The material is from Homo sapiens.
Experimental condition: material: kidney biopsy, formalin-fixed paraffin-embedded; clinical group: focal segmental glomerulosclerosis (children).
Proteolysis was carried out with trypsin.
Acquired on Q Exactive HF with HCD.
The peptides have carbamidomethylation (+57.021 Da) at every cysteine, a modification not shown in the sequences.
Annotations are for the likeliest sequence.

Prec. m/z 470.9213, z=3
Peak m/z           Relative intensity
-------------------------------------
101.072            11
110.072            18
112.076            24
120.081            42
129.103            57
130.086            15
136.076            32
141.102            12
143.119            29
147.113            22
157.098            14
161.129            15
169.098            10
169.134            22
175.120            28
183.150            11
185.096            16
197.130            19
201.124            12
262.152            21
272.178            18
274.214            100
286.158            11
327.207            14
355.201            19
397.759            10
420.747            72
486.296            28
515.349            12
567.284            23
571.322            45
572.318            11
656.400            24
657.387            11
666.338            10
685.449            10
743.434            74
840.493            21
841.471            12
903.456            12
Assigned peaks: no assignments
What it could be: not identified
Observed mass: 1409.742 Da